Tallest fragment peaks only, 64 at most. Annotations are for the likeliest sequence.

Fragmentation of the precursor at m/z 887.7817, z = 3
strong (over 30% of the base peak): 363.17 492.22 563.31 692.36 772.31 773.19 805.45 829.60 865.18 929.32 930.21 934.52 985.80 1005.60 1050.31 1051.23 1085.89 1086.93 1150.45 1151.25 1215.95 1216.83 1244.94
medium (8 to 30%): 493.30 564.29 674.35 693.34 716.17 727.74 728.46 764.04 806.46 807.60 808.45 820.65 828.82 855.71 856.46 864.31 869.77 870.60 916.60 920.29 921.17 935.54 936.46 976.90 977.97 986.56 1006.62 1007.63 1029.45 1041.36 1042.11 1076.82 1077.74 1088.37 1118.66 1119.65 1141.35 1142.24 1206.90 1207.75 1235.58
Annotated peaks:
363.17  y3 +MGR
492.22  y4 +E
563.31  y5 +A
692.36  y6 +E
805.45  y7 +L
934.52  y8 +E
1005.60  y9 +A
1118.66  y10 +L
772.31  b15++
929.32  b18++ +LAE
985.80  b19++ +L
1050.31  b20++ +E
1085.89  b21++ +A
1150.45  b22++ +E
1215.95  b23++ +M
674.35  y6-H2O
855.71  b17-H2O++
1076.82  b21-H2O++
1141.35  b22-H2O++
1206.90  b23-H2O++
864.31  y24+++ or b17++
493.30  y4 M+1
564.29  y5 M+1
693.34  y6 M+1
806.46  y7 M+1
935.54  y8 M+1
1006.62  y9 M+1
1119.65  y10 M+1
Candidates, best first:
1) ALDSETLDKDVLTAALAELEAEMGR, 90%
PTMs: none
Calculated monoisotopic mass: 2660.3215 Da
Error: +0.7 ppm
Intensity explained: 55%
Cleavages seen: 9 of 24
Protein's organism: Chlamydomonas reinhardtii
Precursor neutral mass: 2660.323 Da
Residues whose order the peaks leave open: A1-A15, G24-R25

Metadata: The specimen is from Chlamydomonas reinhardtii. Recorded for this sample: run type: fraction series; strain: UTEX 2337 (cell wall-less); material: whole cells; extract: nuclear extract (CelLytic PN kit); method: size exclusion fractionation (BioSep-SEC-s4000), Orbitrap Fusion; fraction: 27. The protein sample was treated with trypsin for digestion. Fragment m/z values are accurate only to about 0.5.